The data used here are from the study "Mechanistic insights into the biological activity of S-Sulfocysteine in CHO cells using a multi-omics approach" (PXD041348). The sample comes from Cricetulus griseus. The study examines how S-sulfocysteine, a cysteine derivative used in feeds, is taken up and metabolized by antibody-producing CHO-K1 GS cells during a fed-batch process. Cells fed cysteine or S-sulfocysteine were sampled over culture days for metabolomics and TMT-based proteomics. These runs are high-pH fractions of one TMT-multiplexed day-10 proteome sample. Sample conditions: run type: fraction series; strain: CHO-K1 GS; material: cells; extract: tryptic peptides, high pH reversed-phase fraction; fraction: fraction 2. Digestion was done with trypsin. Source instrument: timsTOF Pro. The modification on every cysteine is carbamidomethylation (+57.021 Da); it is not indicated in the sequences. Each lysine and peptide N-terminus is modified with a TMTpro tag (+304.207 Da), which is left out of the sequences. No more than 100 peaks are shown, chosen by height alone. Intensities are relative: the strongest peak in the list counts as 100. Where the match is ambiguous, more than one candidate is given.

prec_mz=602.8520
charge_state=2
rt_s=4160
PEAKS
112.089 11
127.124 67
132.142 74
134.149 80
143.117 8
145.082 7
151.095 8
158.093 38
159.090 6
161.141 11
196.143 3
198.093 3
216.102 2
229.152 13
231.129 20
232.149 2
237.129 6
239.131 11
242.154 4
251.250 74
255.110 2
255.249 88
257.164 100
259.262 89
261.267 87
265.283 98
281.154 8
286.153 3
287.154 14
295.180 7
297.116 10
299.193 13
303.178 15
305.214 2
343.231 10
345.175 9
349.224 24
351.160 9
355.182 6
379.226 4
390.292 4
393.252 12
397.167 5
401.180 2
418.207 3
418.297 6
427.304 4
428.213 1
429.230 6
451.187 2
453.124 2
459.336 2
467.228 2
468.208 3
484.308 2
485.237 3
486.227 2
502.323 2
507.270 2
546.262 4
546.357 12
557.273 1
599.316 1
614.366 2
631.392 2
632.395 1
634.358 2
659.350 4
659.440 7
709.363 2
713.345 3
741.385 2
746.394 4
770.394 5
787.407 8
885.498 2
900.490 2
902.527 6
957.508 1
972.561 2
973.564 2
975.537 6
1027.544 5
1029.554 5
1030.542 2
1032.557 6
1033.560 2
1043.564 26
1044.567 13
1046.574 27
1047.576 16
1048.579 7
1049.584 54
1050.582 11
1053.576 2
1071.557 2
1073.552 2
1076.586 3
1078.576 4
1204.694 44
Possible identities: {"IQLQDAGR": "very likely"}
Mods: only the fixed ones | Chemical formula: C45[13C]7H90N14[15N]2O16 | Calculated monoisotopic mass: 1203.6896 Da | Intensity explained: 26% | Bond coverage: 5 of 7 | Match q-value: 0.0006 | Neutral mass: 1203.689 Da | Order taken from the database: A6-R8
Peak assignments:
* 303.18 = y3
* 418.21 = y4
* 546.26 = y5
* 659.35 = y6
* 787.41 = y7
* 418.30 = b1
* 546.36 = b2
* 659.44 = b3
* 902.53 = b5
* 158.09 = y1-17
* 286.15 = y3-17
* 401.18 = y4-17
* 885.50 = b5-17
* 1204.69 = parent
* 305.21 = tag ion
* 127.12 = reporter
* 132.14 = reporter
* 134.15 = reporter